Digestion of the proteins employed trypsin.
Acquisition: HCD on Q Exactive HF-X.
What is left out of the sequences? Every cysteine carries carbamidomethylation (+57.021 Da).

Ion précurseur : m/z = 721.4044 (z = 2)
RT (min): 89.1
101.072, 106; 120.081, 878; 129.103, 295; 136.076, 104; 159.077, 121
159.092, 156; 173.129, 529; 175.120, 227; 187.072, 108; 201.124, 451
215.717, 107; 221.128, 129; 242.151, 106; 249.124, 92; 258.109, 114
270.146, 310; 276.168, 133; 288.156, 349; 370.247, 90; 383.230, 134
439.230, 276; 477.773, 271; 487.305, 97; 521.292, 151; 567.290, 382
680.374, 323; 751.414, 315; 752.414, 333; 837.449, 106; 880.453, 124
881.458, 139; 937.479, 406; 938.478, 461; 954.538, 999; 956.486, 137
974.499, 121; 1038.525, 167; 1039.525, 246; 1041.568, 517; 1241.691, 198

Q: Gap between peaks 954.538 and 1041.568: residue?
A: Gap of 87.030 observed, consistent with residue mass 87.032 for serine (S).

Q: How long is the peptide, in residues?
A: The peptide is 13 residues long.

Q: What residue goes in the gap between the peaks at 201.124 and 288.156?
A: Difference 87.032, in line with serine (S) (residue mass 87.032).

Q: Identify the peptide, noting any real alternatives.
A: SISLSPEQLAQLR (very high)

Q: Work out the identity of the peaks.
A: 175.120 is y1, 487.305 is y4, 954.538 is y8, 477.773 is y8++, 1041.568 is y9, 521.292 is y9++, 1241.691 is y11, 201.124 is b2, 288.156 is b3, 270.146 is b3-H2O, 383.230 is b4-H2O, 938.478 is b9-NH3, 173.129 is a2, 242.151 is internal QL, 258.109 is internal EQ, 101.072 is imm Q